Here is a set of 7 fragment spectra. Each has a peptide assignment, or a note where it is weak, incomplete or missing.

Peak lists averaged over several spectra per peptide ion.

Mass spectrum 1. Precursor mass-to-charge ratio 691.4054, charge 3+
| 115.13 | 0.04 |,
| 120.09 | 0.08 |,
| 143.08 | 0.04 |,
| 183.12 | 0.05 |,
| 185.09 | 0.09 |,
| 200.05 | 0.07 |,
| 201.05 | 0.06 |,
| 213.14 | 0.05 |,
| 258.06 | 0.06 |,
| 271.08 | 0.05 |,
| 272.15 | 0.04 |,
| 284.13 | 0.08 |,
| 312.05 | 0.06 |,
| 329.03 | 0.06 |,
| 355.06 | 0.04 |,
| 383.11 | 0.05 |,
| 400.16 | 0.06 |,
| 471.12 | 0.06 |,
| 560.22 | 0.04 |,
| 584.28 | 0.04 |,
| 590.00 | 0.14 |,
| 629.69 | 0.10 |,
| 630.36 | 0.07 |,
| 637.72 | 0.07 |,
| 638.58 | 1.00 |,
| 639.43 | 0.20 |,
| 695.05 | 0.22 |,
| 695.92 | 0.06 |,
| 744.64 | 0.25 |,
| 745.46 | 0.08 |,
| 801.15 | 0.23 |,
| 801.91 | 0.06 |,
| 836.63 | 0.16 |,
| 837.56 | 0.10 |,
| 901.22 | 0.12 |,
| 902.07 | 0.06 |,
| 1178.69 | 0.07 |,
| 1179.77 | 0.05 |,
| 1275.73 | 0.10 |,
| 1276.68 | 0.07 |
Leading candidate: AAQ(+0.98)EAIVIPPWVALAIRPR (prob. 55%) / AAQ(+0.98)EAIVLPPWVALAIRPR (prob. 45%)
Peaks accounted for (first sequence): 115.13 [a2+], 143.08 [b2+], 271.08 [y4++], 383.11 [b4-H2O+], 590.00 [y10++], 638.58 [y11++], 695.05 [y12++], 744.64 [y13++], 801.15 [y14++], 836.63 [y15++], 901.22 [y16++ or b17++], 1178.69 [y10+], 1179.77 [y10+ iso1], 1275.73 [y11+]

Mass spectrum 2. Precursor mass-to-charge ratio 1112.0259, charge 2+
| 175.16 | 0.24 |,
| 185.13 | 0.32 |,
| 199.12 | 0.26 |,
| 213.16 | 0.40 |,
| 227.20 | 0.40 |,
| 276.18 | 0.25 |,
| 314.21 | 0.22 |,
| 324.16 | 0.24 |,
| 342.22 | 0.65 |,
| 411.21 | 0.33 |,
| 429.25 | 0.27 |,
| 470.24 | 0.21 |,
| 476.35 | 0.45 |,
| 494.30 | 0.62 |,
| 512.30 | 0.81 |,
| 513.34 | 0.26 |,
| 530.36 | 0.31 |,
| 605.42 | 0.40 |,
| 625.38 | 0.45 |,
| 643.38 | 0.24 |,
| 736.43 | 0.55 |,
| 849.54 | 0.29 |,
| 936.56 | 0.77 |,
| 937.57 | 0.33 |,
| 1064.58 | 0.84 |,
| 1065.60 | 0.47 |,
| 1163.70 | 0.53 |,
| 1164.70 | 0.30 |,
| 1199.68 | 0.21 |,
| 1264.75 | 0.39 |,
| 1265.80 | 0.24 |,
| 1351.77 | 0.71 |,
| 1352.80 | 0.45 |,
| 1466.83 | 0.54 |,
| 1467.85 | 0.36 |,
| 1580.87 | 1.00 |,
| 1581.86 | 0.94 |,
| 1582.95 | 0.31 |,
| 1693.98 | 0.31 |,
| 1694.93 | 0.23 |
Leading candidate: DPESTINDSTVQSLMESITR (prob. 99%)
Peaks accounted for: 175.16 [y1+], 185.13 [a2+], 213.16 [b2+], 276.18 [y2+], 314.21 [a3+], 324.16 [b3-H2O+], 342.22 [b3+], 411.21 [b4-H2O+], 429.25 [b4+], 476.35 [y4+], 512.30 [b5-H2O+], 513.34 [b5-H2O+ iso1], 530.36 [b5+], 605.42 [y5+], 625.38 [b6-H2O+], 643.38 [b6+], 736.43 [y6+], 849.54 [y7+], 936.56 [y8+], 937.57 [y8+ iso1], 1064.58 [y9+], 1065.60 [y9+ iso1], 1163.70 [y10+], 1164.70 [y10+ iso1], 1264.75 [y11+], 1265.80 [y11+ iso1], 1351.77 [y12+], 1352.80 [y12+ iso1], 1466.83 [y13+], 1467.85 [y13+ iso1], 1580.87 [y14+], 1581.86 [y14+ iso1], 1693.98 [y15+], 1694.93 [y15+ iso1]

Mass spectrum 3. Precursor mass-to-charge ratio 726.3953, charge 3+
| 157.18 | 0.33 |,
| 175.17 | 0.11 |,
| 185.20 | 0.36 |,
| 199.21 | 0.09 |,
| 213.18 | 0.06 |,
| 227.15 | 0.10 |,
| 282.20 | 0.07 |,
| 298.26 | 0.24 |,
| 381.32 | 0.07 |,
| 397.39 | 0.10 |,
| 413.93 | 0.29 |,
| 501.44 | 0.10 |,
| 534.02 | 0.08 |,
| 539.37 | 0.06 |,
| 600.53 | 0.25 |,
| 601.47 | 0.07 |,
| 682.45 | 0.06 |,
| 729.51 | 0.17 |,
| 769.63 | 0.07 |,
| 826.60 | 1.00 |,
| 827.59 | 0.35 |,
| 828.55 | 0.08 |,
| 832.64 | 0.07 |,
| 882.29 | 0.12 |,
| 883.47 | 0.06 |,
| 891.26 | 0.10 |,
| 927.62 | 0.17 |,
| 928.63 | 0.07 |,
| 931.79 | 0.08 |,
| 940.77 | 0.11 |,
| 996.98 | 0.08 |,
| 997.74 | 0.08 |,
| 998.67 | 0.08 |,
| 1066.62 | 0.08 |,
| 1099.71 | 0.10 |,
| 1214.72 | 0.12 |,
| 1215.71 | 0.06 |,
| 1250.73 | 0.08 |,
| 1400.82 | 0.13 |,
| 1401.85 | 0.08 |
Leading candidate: AILVVSGHWDTATPEVNVIR (prob. 99%)
Peaks accounted for: 157.18 [a2+ or y1-H2O+], 175.17 [y1+], 185.20 [b2+], 199.21 [b4++], 298.26 [b3+], 397.39 [b4+], 413.93 [y7++], 501.44 [y4+], 600.53 [y5+], 601.47 [y5+ iso1], 729.51 [y6+], 769.63 [y13++], 826.60 [y7+], 827.59 [y7+ iso1], 832.64 [y15-H2O++], 882.29 [y16-H2O++], 891.26 [y16++], 927.62 [y8+], 928.63 [y8+ iso1], 931.79 [y17-H2O++], 940.77 [y17++], 996.98 [y18++], 1099.71 [y10+], 1214.72 [y11+], 1215.71 [y11+ iso1], 1250.73 [b12+], 1400.82 [y12+], 1401.85 [y12+ iso1]

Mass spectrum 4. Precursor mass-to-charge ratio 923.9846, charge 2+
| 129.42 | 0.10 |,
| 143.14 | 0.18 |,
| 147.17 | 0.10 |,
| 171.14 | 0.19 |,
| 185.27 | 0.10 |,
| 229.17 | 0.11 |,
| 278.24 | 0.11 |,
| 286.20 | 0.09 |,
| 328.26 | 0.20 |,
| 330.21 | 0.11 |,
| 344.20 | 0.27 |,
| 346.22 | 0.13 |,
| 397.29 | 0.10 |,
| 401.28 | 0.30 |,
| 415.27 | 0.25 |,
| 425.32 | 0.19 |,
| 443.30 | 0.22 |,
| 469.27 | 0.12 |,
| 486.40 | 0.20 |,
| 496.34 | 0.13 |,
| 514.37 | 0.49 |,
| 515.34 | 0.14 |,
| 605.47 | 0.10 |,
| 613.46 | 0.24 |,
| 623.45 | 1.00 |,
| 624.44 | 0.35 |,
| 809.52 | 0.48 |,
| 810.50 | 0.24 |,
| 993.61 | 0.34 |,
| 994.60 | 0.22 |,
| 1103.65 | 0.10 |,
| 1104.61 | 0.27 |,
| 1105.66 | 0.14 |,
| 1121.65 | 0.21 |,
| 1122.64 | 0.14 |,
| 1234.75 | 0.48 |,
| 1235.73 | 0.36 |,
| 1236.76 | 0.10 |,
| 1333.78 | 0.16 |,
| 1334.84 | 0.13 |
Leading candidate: AVDDLVIQALGEPTFMK (prob. 99%)
Peaks accounted for: 143.14 [a2+], 147.17 [y1+], 171.14 [b2+], 278.24 [y2+], 286.20 [b3+], 401.28 [b4+], 425.32 [y3+], 486.40 [a5+], 496.34 [b5-H2O+], 514.37 [b5+], 515.34 [b5+ iso1], 605.47 [y5-H2O+], 613.46 [b6+], 623.45 [y5+], 624.44 [y5+ iso1], 809.52 [y7+], 810.50 [y7+ iso1], 993.61 [y9+], 994.60 [y9+ iso1], 1103.65 [y10-H2O+], 1104.61 [y10-NH3+], 1105.66 [y10-NH3+ iso1], 1121.65 [y10+], 1122.64 [y10+ iso1], 1234.75 [y11+], 1235.73 [y11+ iso1], 1333.78 [y12+], 1334.84 [y12+ iso1]

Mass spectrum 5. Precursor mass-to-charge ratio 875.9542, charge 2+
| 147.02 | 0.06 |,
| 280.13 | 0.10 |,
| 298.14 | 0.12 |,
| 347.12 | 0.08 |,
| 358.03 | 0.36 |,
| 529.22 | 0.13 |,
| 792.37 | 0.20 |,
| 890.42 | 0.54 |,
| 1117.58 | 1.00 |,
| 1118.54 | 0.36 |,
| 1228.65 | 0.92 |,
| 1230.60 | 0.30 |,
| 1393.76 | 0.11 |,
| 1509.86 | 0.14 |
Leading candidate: ELDYLVGAVSSPTRPF (prob. 90%)
Peaks accounted for: 358.03 [b3+], 890.42 [y8+], 1117.58 [y11+], 1118.54 [y11+ iso1], 1230.60 [y12+], 1393.76 [y13+]

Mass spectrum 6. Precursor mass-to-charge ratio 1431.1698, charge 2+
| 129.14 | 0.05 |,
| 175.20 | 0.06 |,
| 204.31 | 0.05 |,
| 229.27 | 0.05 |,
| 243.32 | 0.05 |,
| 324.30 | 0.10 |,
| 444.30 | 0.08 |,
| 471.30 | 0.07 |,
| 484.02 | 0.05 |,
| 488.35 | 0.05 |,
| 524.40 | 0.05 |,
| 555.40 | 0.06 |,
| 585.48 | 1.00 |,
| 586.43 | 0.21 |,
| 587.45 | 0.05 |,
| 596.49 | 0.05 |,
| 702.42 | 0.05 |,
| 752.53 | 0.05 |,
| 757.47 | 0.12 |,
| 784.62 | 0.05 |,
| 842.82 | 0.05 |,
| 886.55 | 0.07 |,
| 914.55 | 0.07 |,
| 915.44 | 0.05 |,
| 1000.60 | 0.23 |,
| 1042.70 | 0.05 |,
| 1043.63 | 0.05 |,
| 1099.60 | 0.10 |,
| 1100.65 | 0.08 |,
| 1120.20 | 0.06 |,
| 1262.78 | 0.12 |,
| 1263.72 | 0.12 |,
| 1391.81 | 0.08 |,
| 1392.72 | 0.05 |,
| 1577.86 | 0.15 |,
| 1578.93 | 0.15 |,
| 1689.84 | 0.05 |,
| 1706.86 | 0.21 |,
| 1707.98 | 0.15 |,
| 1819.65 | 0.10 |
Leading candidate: EIVEAENEQIEGEEYVNEGDPSILR (prob. 99%)
Peaks accounted for: 175.20 [y1+], 243.32 [b2+], 324.30 [b3-H2O+], 471.30 [b4+], 488.35 [y4+], 524.40 [b5-H2O+], 585.48 [y5+], 586.43 [y5+ iso1], 757.47 [y7+], 914.55 [b8+], 915.44 [b8+ iso1], 1000.60 [y9+], 1042.70 [b9+], 1099.60 [y10+], 1100.65 [y10+ iso1], 1262.78 [y11+], 1263.72 [y11+ iso1], 1391.81 [y12+], 1392.72 [y12+ iso1], 1577.86 [y14+], 1578.93 [y14+ iso1], 1689.84 [y15-NH3+], 1706.86 [y15+], 1707.98 [y15+ iso1]

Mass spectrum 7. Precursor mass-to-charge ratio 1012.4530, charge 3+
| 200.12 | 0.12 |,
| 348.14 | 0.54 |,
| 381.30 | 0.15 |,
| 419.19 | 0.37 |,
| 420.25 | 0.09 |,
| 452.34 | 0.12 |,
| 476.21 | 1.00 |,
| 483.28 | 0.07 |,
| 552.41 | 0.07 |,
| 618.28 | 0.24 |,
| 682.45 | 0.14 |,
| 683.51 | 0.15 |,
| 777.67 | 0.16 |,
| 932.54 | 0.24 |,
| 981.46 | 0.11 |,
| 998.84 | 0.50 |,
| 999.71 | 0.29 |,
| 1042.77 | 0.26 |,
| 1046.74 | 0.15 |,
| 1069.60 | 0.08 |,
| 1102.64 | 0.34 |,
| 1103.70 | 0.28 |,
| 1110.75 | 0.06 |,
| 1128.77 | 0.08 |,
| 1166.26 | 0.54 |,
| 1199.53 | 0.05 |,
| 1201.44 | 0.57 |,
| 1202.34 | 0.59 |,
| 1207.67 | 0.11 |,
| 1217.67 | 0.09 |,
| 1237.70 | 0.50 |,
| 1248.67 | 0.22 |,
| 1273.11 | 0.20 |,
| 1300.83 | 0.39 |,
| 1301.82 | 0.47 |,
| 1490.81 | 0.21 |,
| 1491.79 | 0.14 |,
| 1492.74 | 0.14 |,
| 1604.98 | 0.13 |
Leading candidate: C(+57.02)GM(+15.99)AGAAAC(+57.02)SSPASHLSWDGIHLTEAAYK (prob. 90%)
Peaks accounted for: 200.12 [b2-H2O+], 381.30 [y3+], 452.34 [y4+], 618.28 [b7-NH3+], 682.45 [y6+], 777.67 [y21+++], 932.54 [y8+], 998.84 [y18++], 1102.64 [y10+], 1103.70 [y10+ iso1], 1199.53 [y11-H2O+], 1201.44 [y22++], 1217.67 [y11+], 1300.83 [y25++], 1490.81 [y13+], 1491.79 [y13+ iso1]

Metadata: The sample analysed here came from Zea mays. These are HCD spectra. The fragment scans are low resolution (about ±0.5 m/z).